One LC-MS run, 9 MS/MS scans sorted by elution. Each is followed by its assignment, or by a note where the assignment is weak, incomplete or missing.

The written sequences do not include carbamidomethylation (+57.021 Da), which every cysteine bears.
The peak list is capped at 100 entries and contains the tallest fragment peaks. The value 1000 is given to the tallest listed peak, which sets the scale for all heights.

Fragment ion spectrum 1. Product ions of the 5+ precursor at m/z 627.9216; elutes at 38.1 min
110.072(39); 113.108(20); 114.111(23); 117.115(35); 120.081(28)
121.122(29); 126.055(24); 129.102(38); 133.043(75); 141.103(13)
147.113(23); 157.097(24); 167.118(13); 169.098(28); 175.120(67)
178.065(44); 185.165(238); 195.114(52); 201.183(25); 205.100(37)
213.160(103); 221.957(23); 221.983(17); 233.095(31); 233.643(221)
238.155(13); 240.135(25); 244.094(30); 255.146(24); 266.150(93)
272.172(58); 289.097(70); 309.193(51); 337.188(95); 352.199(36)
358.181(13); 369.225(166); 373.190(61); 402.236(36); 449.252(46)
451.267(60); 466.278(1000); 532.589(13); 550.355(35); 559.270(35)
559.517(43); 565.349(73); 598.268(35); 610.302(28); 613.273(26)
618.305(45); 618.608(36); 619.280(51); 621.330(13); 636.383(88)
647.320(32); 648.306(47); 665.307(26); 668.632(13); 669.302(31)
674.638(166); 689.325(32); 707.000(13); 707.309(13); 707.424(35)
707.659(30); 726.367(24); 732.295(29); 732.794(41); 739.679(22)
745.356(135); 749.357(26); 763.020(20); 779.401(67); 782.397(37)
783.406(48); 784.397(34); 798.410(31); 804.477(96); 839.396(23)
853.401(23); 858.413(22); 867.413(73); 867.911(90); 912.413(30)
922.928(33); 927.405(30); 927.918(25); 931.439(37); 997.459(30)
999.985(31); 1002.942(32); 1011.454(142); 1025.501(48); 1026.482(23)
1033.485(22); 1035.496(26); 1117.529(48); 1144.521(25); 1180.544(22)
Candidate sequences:
* LVCQGSEGALGHGVGPHQHSGPAPPAAVPPPR with an M+1 precursor - very likely, 90%
Formula: C136H212N44O40S
Monoisotopic mass: 3133.5628 Da
Residues whose order the peaks leave open: L1-V2, Q4-G21, P22-A23
Identified fragments: immonium H at 110.072 | internal-GV-CO at 129.102 | immonium C(cam) at 133.043 | internal-PA-CO at 141.103 | internal-GV at 157.097 | internal-PP-CO at 167.118 | internal-PA at 169.098 | y1 at 175.120 | a2 at 185.165 | internal-PP at 195.114 | b2 at 213.160 | y4(2+) at 233.643 | internal-PAA at 240.135 | y2-NH3 at 255.146 | internal-PAP at 266.150 | y2 at 272.172 | internal-CQ at 289.097 | internal-APPA at 337.188 | y3-NH3 at 352.199 | y3 at 369.225 | b3 at 373.190 | y4-NH3 at 449.252 | y9(2+) at 451.267 | y4 at 466.278 | y5 at 565.349 | y6 at 636.383 | b21(3+) at 689.325 | y7 at 707.424 | b23(3+) at 745.356 | precursor(4+) at 784.397 | y8 at 804.477 | b21(2+) at 1033.485 | b23(2+) at 1117.529

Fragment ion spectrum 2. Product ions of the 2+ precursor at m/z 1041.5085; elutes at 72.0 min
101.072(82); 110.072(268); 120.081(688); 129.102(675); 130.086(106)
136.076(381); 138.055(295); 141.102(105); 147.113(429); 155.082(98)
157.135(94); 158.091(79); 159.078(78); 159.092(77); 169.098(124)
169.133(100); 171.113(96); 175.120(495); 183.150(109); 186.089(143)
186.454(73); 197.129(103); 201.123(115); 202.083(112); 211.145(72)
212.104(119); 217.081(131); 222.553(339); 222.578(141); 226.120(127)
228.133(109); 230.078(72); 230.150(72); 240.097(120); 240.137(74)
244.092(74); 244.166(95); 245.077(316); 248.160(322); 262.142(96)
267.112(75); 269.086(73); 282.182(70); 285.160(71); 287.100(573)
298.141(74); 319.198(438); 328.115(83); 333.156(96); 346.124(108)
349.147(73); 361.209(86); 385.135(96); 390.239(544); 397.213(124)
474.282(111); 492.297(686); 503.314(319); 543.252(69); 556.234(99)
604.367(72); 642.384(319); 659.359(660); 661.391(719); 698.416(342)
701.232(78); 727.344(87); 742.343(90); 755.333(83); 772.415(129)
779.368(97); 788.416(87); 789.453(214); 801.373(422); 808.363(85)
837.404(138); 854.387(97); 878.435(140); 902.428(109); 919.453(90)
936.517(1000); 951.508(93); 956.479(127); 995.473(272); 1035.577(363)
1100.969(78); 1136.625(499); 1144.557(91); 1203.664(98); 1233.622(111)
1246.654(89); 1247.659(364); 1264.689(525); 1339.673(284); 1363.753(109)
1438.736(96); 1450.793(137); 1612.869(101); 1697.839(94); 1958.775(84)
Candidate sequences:
* DETGNN(+0.98)SVQTVFQGTLAATK - toss-up, 40%
* DETGNNSVQTVFQGTLAATK with an M+1 precursor - long shot, 30%
* DETGN(+0.98)NSVQTVFQGTLAATK - long shot, 30%
Identified fragments (best match): immonium Q at 101.072 | immonium F at 120.081 | y1-H2O at 129.102 | y1-NH3 at 130.086 | y1 at 147.113 | internal-QG-CO at 158.091 | internal-TG at 159.078 | internal-QG at 186.089 | internal-TV at 201.123 | internal-NN(+0.98)-CO at 202.083 | a2 at 217.081 | internal-VQ at 228.133 | internal-NN(+0.98) at 230.078 | y2-H2O at 230.150 | b2 at 245.077 | y2 at 248.160 | internal-GNN(+0.98) at 287.100 | y3 at 319.198 | b3-H2O at 328.115 | internal-FQG at 333.156 | b3 at 346.124 | b4-H2O at 385.135 | y4 at 390.239 | y5 at 503.314 | y6 at 604.367 | y7 at 661.391 | b7-H2O at 701.232 | y8-NH3 at 772.415 | y8 at 789.453 | y9 at 936.517 | y10 at 1035.577 | y11 at 1136.625 | y12-NH3 at 1247.659 | y12 at 1264.689 | y13 at 1363.753 | y14 at 1450.793

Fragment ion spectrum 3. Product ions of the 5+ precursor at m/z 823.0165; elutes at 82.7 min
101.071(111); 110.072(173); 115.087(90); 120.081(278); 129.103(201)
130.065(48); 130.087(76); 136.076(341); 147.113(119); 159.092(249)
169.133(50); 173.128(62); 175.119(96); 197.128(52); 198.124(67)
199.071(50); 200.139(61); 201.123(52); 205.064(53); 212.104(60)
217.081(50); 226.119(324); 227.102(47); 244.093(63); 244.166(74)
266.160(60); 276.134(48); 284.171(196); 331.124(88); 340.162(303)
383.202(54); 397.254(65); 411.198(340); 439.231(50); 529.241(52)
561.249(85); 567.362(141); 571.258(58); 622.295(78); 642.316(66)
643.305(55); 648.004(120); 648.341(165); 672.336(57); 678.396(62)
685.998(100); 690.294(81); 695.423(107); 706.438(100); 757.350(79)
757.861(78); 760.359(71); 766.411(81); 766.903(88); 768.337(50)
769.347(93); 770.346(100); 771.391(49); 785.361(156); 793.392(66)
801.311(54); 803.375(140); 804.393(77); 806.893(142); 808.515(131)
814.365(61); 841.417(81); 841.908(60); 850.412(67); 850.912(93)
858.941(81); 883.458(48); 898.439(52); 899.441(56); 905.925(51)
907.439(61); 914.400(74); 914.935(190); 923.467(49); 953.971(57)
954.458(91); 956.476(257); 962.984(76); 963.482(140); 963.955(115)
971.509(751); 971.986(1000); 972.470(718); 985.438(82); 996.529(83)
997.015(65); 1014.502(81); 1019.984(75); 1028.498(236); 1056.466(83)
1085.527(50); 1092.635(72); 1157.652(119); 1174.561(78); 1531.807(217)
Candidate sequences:
* STDKEEIKDQPQNVSENLLPQNAPNYWYLQGLIHK with an M+1 precursor - toss-up, 60%
* STDKEEIKDQPQNVSENLLPQ(+0.98)NAPNYWYLQGLIHK - long shot, 15%
* STDKEEIKDQPQNVSENLLPQN(+0.98)APNYWYLQGLIHK - long shot, 10%
Identified fragments (best match): immonium Q at 101.071 | immonium H at 110.072 | y1-H2O at 129.103 | y1-NH3 at 130.087 | immonium Y at 136.076 | y1 at 147.113 | immonium W at 159.092 | y2-H2O at 266.160 | y2 at 284.171 | internal-SEN at 331.124 | internal-PQN at 340.162 | y3 at 397.254 | internal-PQNA at 411.198 | internal-PQNV at 439.231 | b5 at 561.249 | y5 at 567.362 | internal-PQNAPN at 622.295 | y16(3+) at 648.004 | y16(3+) iso1 at 648.341 | y6-NH3 at 678.396 | b18(3+) at 685.998 | b6 at 690.294 | y6 at 695.423 | b13(2+) at 757.350 | y12(2+) at 766.411 | b7-H2O at 785.361 | b7 at 803.375 | b14(2+) at 806.893 | y7 at 808.515 | b15-H2O(2+) at 841.417 | b15-NH3(2+) at 841.908 | b15(2+) at 850.412 | b15(2+) iso1 at 850.912 | y14(2+) at 858.941 | b16-H2O(2+) at 905.925 | b16(2+) at 914.935 | y16-NH3(2+) at 962.984 | y16-NH3(2+) iso1 at 963.482 | y16(2+) at 971.509 | b18-NH3(2+) at 1019.984 | b18(2+) at 1028.498 | y9 at 1157.652 | b10 at 1174.561 | y12 at 1531.807

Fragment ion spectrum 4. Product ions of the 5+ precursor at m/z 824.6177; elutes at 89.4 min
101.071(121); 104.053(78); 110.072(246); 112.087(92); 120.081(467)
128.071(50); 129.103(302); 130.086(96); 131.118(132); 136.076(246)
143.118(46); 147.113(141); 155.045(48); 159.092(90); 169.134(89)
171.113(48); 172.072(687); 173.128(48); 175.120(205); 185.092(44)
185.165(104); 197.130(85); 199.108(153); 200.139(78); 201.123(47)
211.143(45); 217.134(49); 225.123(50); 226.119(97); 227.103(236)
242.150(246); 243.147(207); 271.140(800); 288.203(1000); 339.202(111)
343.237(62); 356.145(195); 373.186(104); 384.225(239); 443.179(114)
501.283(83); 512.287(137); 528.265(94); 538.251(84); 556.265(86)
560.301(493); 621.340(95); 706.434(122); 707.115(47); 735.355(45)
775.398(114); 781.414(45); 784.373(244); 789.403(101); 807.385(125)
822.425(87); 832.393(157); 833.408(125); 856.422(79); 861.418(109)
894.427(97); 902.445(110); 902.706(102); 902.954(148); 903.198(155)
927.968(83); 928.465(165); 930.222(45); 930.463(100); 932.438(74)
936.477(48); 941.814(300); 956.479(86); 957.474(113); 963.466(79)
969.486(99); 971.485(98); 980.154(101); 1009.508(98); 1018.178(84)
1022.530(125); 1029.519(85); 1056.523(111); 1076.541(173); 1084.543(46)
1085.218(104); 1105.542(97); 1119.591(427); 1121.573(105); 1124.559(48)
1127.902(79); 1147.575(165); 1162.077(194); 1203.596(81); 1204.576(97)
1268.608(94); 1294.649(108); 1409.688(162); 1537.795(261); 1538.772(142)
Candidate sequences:
* GNVLQPEESLLDPFGAKPFHSPDLSWHPPHQGLSDIR with an M+1 precursor - very likely, 90%
Formula: C187H277N51O55
Monoisotopic mass: 4117.0446 Da
Residues whose order the peaks leave open: G1-N2, P6-E8, S9-L11, P13-K17, P18-H20, P22-H27, P29-D35
Identified fragments: immonium Q at 101.071 | immonium H at 110.072 | immonium R-NH3 at 112.087 | immonium F at 120.081 | internal-GL-CO at 143.118 | b2-NH3 at 155.045 | immonium W at 159.092 | internal-GL at 171.113 | b2 at 172.072 | internal-SL-CO at 173.128 | y1 at 175.120 | internal-SP at 185.092 | internal-PE-CO at 199.108 | internal-AK at 200.139 | internal-SL at 201.123 | internal-QP at 226.119 | internal-PE at 227.103 | internal-LQ at 242.150 | a3 at 243.147 | b3 at 271.140 | y2 at 288.203 | internal-LQP at 339.202 | internal-PEE at 356.145 | internal-PFGA at 373.186 | b4 at 384.225 | internal-PEES at 443.179 | internal-PFGAK at 501.283 | b5 at 512.287 | internal-PEESL at 556.265 | y10(2+) at 560.301 | y16(2+) at 927.968 | y16(2+) iso1 at 928.465 | y25(3+) at 941.814 | y17(2+) at 971.485 | y26(3+) at 980.154 | y9 at 1022.530 | y29(3+) at 1084.543 | y10 at 1119.591 | y20(2+) at 1162.077

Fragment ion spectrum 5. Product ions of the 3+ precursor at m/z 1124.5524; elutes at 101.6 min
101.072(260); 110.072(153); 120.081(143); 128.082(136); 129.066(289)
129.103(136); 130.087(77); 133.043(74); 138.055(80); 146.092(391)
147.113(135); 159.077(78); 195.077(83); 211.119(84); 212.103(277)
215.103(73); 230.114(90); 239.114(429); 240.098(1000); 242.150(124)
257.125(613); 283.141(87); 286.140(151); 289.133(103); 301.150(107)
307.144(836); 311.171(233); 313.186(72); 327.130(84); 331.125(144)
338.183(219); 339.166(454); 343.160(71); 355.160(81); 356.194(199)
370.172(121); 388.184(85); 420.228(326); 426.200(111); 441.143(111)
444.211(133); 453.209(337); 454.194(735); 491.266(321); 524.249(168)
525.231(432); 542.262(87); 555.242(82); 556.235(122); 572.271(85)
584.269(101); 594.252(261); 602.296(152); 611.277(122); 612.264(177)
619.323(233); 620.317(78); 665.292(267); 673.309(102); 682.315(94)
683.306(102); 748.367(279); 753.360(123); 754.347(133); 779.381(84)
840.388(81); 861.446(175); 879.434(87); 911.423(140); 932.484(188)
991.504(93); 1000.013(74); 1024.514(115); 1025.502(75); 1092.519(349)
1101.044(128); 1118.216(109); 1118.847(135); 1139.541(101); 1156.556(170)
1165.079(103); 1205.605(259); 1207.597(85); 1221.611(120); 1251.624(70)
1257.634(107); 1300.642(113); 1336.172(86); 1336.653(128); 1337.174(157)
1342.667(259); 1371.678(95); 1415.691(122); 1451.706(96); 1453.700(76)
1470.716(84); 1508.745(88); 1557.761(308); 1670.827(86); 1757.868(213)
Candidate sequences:
* QQVDASAASAIQSDQLSLSQHLCALEQALCK with an M+1 precursor - very likely, 90%
Formula: C139H232N42O51S2
Monoisotopic mass: 3369.6293 Da
Residues whose order the peaks leave open: D4-A5, S9-A10, S13-D14, Q15-L16
Identified fragments: a1 at 101.072 | immonium H at 110.072 | y1-H2O at 129.103 | y1-NH3 at 130.087 | immonium C(cam) at 133.043 | y1 at 147.113 | internal-AS at 159.077 | internal-ASA-H2O at 212.103 | internal-VD at 215.103 | internal-ASA at 230.114 | b2-H2O at 239.114 | b2-NH3 at 240.098 | internal-IQ at 242.150 | b2 at 257.125 | internal-VDA at 286.140 | y2-H2O at 289.133 | internal-ASAA at 301.150 | y2 at 307.144 | internal-AIQ at 313.186 | internal-QSD at 331.125 | b3-H2O at 338.183 | b3-NH3 at 339.166 | internal-QVD at 343.160 | b3 at 356.194 | y3 at 420.228 | internal-IQSD at 444.211 | b4-H2O at 453.209 | b4-NH3 at 454.194 | y4 at 491.266 | b5-H2O at 524.249 | b5-NH3 at 525.231 | b5 at 542.262 | y5-NH3 at 602.296 | b6-H2O at 611.277 | b6-NH3 at 612.264 | y5 at 619.323 | b7-H2O at 682.315 | b7-NH3 at 683.306 | y6 at 748.367 | b8-H2O at 753.360 | b8-NH3 at 754.347 | y13(2+) at 779.381 | b9-H2O at 840.388 | y7 at 861.446 | y15(2+) at 879.434 | b10-H2O at 911.423 | y8 at 932.484 | y17-NH3(2+) at 991.504 | y17(2+) at 1000.013 | b11-H2O at 1024.514 | b11-NH3 at 1025.502 | y9 at 1092.519 | y19(2+) at 1101.044 | precursor-H2O(3+) at 1118.216 | y20-NH3(2+) at 1156.556 | y20(2+) at 1165.079 | y10 at 1205.605 | y21(2+) at 1221.611 | y23(2+) at 1300.642 | y24(2+) at 1336.172 | y11 at 1342.667 | y25(2+) at 1371.678 | y12-NH3 at 1453.700 | y12 at 1470.716 | y13 at 1557.761 | y14 at 1670.827 | y15 at 1757.868

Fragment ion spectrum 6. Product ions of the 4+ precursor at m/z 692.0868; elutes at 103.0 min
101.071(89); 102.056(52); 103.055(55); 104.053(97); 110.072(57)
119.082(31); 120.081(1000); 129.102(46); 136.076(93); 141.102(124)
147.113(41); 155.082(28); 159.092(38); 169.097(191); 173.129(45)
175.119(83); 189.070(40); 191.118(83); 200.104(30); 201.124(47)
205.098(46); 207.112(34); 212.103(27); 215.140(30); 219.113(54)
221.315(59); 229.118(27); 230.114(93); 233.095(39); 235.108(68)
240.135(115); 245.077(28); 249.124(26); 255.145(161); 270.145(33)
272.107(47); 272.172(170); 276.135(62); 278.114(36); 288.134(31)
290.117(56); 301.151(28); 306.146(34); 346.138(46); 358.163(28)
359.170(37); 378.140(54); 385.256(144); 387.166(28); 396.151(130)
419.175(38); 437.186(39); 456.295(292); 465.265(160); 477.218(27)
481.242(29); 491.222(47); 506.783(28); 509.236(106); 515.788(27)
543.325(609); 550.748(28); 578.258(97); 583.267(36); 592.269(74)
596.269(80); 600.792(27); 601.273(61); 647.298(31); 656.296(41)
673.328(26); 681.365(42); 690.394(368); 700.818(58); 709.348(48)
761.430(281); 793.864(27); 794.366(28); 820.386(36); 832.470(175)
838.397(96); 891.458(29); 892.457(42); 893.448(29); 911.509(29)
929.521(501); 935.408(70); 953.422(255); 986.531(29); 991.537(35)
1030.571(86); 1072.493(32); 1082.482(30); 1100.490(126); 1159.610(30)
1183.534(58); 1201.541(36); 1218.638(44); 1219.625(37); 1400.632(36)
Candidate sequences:
* EEHLSIEDFTQAFGMTPAAFSALPR - near certain, 99%
Formula: C124H185N31O39S
Monoisotopic mass: 2764.3167 Da
Precursor error: +0.5 ppm
Residues whose order the peaks leave open: E1-H3, Q11-A12, G14-M15
Identified fragments: immonium Q at 101.071 | a1 at 102.056 | immonium M at 104.053 | immonium H at 110.072 | immonium F at 120.081 | internal-PA-CO at 141.102 | internal-PA at 169.097 | internal-LS-CO at 173.129 | y1 at 175.119 | internal-GM at 189.070 | internal-AF-CO at 191.118 | internal-QA at 200.104 | internal-LS at 201.124 | internal-FG at 205.098 | internal-FS-CO at 207.112 | internal-TQ-H2O at 212.103 | internal-AF at 219.113 | internal-TQ at 230.114 | internal-MT at 233.095 | internal-FS at 235.108 | internal-PAA at 240.135 | internal-ED at 245.077 | internal-FT at 249.124 | y2-NH3 at 255.145 | internal-TPA at 270.145 | internal-GMT-H2O at 272.107 | y2 at 272.172 | internal-AFG at 276.135 | internal-AFS-H2O at 288.134 | internal-GMT at 290.117 | internal-TQA at 301.151 | internal-AFS at 306.146 | internal-IED at 358.163 | b3-H2O at 378.140 | y3 at 385.256 | b3 at 396.151 | internal-FGMT at 437.186 | y4 at 456.295 | y9(2+) at 465.265 | b8(2+) at 477.218 | a4 at 481.242 | b4-H2O at 491.222 | y10-H2O(2+) at 506.783 | b4 at 509.236 | y10(2+) at 515.788 | y5 at 543.325 | b9(2+) at 550.748 | b5-H2O at 578.258 | b10-H2O(2+) at 592.269 | b5 at 596.269 | b10(2+) at 601.273 | b11-H2O(2+) at 656.296 | y6 at 690.394 | b12(2+) at 700.818 | b6 at 709.348 | y7 at 761.430 | b14-H2O(2+) at 793.864 | b14-H2O(2+) iso1 at 794.366 | b7-H2O at 820.386 | y8 at 832.470 | b7 at 838.397 | y9-H2O at 911.509 | y9 at 929.521 | b8-H2O at 935.408 | b8 at 953.422 | y10 at 1030.571 | a9 at 1072.493 | b9-H2O at 1082.482 | b9 at 1100.490 | b10-H2O at 1183.534 | b10 at 1201.541 | y12 at 1218.638 | b12 at 1400.632

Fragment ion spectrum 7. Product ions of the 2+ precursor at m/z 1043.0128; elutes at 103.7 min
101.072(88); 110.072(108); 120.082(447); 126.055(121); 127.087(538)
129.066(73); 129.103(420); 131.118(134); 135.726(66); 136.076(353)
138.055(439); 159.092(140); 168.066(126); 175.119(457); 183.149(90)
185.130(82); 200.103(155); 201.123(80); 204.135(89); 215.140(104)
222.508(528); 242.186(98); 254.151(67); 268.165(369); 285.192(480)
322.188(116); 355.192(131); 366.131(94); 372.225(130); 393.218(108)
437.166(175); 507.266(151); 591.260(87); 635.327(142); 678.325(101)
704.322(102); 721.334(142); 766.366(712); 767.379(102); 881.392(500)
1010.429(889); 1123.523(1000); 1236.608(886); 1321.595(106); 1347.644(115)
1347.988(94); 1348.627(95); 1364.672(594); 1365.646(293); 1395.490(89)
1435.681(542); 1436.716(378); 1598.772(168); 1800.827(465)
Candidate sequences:
* (+43.01)-IKSDYAQLLEDMQNAFR - near certain, 98%
Formula: C90H141N25O30S
Monoisotopic mass: 2083.9997 Da
Precursor error: +5.4 ppm
Residues whose order the peaks leave open: I1-K2, Y5-A6, N14-A15
Identified fragments: immonium Q at 101.072 | immonium F at 120.082 | a1 at 129.103 | immonium Y at 136.076 | y1 at 175.119 | internal-AQ at 200.103 | b2-NH3 at 268.165 | b2 at 285.192 | y2 at 322.188 | internal-SDY at 366.131 | b3 at 372.225 | internal-SDYA at 437.166 | y4 at 507.266 | y5 at 635.327 | b6-NH3 at 704.322 | y6 at 766.366 | y7 at 881.392 | y8 at 1010.429 | y9 at 1123.523 | y10 at 1236.608 | y11-NH3 at 1347.644 | y11 at 1364.672 | y13 at 1598.772 | y15 at 1800.827

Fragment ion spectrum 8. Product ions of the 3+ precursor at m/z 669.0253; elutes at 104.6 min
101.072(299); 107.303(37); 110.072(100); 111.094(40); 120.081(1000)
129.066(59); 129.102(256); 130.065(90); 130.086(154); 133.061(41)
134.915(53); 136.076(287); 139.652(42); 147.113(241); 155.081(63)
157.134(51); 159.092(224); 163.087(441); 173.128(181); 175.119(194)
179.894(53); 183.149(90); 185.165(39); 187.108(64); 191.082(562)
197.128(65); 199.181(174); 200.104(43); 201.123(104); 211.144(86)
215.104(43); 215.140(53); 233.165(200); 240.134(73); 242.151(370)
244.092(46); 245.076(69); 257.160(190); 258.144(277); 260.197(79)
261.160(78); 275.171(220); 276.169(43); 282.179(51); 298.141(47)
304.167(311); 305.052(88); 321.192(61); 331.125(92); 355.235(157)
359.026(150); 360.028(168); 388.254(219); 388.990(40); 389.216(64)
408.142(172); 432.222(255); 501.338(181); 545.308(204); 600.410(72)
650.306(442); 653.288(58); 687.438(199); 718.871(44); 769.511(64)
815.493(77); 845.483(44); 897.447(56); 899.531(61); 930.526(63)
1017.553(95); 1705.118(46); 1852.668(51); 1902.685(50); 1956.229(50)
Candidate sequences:
* (+43.01)-FIQLLSDQSDQSVLIQK - near certain, 99%
Formula: C88H145N23O30
Monoisotopic mass: 2004.0528 Da
Precursor error: +0.6 ppm
Residues whose order the peaks leave open: L5-Q8
Identified fragments: immonium Q at 101.072 | immonium F at 120.081 | y1-H2O at 129.102 | y1-NH3 at 130.086 | y1 at 147.113 | a1 at 163.087 | internal-LS-CO at 173.128 | internal-SV at 187.108 | b1 at 191.082 | internal-LS at 201.123 | internal-IQ at 242.151 | internal-DQ at 244.092 | y2-H2O at 257.160 | y2-NH3 at 258.144 | y2 at 275.171 | a2 at 276.169 | b2 at 304.167 | internal-SDQ at 331.125 | internal-IQL at 355.235 | y3 at 388.254 | b3 at 432.222 | y4 at 501.338 | b4 at 545.308 | y5 at 600.410 | y6 at 687.438 | y7 at 815.493 | y8 at 930.526 | y9 at 1017.553

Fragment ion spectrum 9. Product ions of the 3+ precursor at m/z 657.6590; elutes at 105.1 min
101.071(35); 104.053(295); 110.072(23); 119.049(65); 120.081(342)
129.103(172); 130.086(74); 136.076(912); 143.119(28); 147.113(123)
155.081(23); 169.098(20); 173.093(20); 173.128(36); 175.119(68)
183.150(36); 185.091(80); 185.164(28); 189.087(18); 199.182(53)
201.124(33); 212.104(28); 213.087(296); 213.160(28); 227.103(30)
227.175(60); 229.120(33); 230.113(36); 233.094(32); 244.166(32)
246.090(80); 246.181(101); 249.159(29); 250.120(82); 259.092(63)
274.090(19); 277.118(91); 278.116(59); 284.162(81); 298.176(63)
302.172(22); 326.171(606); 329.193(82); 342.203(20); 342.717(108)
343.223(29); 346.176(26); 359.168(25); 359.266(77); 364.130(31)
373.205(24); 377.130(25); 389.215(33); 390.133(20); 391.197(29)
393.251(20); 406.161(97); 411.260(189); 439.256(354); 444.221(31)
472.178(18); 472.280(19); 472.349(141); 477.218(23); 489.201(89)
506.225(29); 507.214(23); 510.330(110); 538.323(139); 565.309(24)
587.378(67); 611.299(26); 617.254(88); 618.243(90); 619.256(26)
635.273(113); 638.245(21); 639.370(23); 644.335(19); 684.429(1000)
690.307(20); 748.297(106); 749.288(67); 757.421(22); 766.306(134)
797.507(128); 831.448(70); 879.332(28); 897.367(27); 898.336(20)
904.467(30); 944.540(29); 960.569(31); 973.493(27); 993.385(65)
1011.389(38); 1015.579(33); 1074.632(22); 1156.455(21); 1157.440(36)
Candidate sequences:
* QTFEEMMNYIPDLLVK - near certain, 99%
Formula: C89H139N19O27S2
Monoisotopic mass: 1969.9529 Da
Precursor error: +1.1 ppm
Residues whose order the peaks leave open: Q1-T2, F3-E4
Identified fragments: a1 at 101.071 | immonium M at 104.053 | immonium F at 120.081 | y1-H2O at 129.103 | y1-NH3 at 130.086 | immonium Y at 136.076 | y1 at 147.113 | internal-LV-CO at 185.164 | internal-LL-CO at 199.182 | internal-DL-CO at 201.124 | b2-H2O at 212.104 | b2-NH3 at 213.087 | internal-LV at 213.160 | internal-LL at 227.175 | internal-DL at 229.120 | b2 at 230.113 | internal-MN at 246.090 | y2 at 246.181 | internal-NY-CO at 250.120 | internal-EE at 259.092 | internal-FE at 277.118 | internal-NY at 278.116 | internal-IPD at 326.171 | internal-DLL at 342.203 | y6(2+) at 342.717 | b3-H2O at 359.168 | y3 at 359.266 | internal-MMN at 377.130 | internal-EEM at 390.133 | internal-NYI at 391.197 | internal-FEE at 406.161 | internal-IPDL at 439.256 | y8-NH3(2+) at 472.280 | y4 at 472.349 | b4-NH3 at 489.201 | b4 at 506.225 | internal-PDLLV at 538.323 | y5 at 587.378 | b5-H2O at 617.254 | b5-NH3 at 618.243 | b5 at 635.273 | y6 at 684.429 | b6-H2O at 748.297 | b6-NH3 at 749.288 | b6 at 766.306 | y7 at 797.507 | b7-H2O at 879.332 | y8 at 960.569 | b8-H2O at 993.385 | b8 at 1011.389 | y9 at 1074.632 | b9-H2O at 1156.455 | b9-NH3 at 1157.440

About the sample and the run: Origin (species): Homo sapiens. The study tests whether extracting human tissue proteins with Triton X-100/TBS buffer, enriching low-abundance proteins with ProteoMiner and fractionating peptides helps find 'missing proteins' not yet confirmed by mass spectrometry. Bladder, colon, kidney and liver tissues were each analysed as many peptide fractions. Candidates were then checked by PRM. Sample details: material: kidney tissue; method: LC-MS/MS, Q Exactive HF. Protein digestion was performed with trypsin. The experiment used HCD for fragmentation.